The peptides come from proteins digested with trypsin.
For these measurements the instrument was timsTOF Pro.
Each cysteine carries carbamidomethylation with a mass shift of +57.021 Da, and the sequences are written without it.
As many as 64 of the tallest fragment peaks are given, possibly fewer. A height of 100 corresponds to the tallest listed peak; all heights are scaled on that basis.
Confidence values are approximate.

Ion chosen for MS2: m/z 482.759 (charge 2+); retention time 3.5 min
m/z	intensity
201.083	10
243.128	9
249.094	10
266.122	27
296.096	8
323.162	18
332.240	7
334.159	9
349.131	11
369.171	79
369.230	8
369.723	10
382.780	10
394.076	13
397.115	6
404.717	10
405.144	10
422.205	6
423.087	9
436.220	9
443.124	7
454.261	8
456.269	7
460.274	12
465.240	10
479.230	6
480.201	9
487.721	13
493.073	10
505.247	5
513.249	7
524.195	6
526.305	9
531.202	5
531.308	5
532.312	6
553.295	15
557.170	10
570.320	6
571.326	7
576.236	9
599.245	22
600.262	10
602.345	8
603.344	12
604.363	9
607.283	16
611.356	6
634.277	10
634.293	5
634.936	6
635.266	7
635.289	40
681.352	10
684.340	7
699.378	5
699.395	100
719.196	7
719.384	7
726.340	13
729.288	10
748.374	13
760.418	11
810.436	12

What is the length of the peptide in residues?
It has 9 residues.

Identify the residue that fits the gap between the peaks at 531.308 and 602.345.
Gap 71.037: alanine (A), residue mass 71.037.

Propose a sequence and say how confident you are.
HQPAAEIAK
Reliability: confident

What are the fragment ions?
mz,ion
460.274,y(4)
531.308,y(5)
602.345,y(6)
699.395,y(7)
266.122,b(2)
505.247,b(5)
634.293,b(6)
249.094,b(2)-NH3
369.171,PAAE internal
553.295,PAAEIA internal

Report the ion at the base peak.
What appears at m/z 699.395 is y(7), namely the last 7 residues (PAAEIAK), charge 1+.